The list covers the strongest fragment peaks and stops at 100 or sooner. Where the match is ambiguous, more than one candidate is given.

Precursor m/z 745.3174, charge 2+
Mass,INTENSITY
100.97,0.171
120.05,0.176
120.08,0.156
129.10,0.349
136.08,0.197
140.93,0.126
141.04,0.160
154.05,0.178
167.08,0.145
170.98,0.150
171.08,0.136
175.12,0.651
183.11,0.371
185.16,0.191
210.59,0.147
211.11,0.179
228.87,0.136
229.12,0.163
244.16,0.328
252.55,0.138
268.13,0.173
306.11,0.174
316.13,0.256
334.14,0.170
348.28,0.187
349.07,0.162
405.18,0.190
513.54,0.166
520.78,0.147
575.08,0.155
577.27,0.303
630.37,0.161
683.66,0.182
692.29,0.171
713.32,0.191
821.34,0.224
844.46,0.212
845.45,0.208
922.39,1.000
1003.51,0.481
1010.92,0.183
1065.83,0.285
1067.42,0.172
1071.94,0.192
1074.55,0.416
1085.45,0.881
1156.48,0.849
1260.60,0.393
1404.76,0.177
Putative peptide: VSM[+15.9949]AYTEDSEWR (secure)
Molecular formula: C63H92N16O24S
Monoisotopic mass: 1488.6191 Da
Precursor error: +0.8 ppm
Share of listed intensity explained: 40%
Backbone bonds with an ion: 7 of 11
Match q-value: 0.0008
Organism: Marchantia polymorpha
Residues whose order the peaks leave open: V1-M3, S9-W11
Fragment assignments: {"imm Y": 136.08, "y1": 175.12, "internal-SM[+15.9949]A": 306.11, "b3-H2O": 316.13, "b3": 334.14, "b4": 405.18, "y4": 577.27, "y5": 692.29, "y6": 821.34, "y7": 922.39, "y8": 1085.45, "y9": 1156.48}

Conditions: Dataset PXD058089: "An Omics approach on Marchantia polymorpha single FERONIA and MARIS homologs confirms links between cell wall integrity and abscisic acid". The biological material was derived from Marchantia polymorpha. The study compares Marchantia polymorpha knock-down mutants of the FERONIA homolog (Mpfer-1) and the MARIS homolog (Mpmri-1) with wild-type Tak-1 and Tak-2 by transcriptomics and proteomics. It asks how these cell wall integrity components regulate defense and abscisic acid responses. Sample details: run type: fraction series; material: thallus with rhizoids; pooled conditions: Tak-1, Tak-2, Mpfer-1, Mpmri-1; extract: strong cation exchange fractionation; fraction: SCX fraction 5. Digestion was done with trypsin. Fragmentation by HCD; spectra measured on Q Exactive Plus.